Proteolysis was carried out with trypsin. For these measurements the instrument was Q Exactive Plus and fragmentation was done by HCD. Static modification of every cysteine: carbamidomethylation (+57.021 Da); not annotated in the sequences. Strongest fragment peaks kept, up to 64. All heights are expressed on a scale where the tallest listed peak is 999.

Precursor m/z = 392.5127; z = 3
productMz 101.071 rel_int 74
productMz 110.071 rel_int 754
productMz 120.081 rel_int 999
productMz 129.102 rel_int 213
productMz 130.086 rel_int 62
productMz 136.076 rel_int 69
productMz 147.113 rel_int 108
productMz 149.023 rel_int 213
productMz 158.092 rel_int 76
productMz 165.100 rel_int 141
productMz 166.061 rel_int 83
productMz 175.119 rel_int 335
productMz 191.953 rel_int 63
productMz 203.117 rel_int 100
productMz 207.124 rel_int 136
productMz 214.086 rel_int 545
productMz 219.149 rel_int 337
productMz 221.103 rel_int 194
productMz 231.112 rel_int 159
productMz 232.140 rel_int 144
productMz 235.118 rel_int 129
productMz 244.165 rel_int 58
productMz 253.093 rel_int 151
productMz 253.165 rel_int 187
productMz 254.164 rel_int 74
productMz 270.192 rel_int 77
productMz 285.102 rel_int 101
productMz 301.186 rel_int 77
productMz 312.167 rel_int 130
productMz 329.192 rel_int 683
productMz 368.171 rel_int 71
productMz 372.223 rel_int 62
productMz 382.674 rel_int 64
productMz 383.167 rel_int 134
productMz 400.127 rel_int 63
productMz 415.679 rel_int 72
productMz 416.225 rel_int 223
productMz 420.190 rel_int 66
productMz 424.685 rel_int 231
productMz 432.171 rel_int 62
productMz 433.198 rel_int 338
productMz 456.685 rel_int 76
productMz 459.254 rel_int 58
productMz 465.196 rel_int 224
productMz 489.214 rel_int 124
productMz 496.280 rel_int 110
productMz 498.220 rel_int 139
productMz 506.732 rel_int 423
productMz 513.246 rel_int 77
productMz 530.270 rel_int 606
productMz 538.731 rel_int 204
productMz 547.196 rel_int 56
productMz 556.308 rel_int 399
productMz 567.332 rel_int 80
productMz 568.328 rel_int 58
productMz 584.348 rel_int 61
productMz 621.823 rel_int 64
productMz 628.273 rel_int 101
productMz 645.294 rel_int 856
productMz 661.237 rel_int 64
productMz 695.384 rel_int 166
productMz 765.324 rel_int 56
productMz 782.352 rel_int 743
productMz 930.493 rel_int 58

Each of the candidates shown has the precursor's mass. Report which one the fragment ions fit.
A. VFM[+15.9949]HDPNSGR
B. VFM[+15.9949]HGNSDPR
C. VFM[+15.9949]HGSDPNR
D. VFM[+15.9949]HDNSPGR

Option D, VFM[+15.9949]HDNSPGR.

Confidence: 0.99
Assignments: 175.119: y1 | 232.140: y2 | 329.192: y3 | 165.100: y3++ | 416.225: y4 | 530.270: y5 | 645.294: y6 | 782.352: y7 | 465.196: y8++ | 538.731: y9++ | 158.092: y1-NH3 | 312.167: y3-NH3 | 513.246: y5-NH3 | 628.273: y6-NH3 | 765.324: y7-NH3 | 382.674: y7-H2O++ | 383.167: y7-NH3++ | 433.198: y8-CH4SO++ | 456.685: y8-NH3++ | 506.732: y9-CH4SO++ | 219.149: a2 | 253.093: int HD | 285.102: int M[+15.9949]H | 400.127: int M[+15.9949]HD | 432.171: int FM[+15.9949]H | 547.196: int FM[+15.9949]HD | 110.071: imm. H | 120.081: imm. F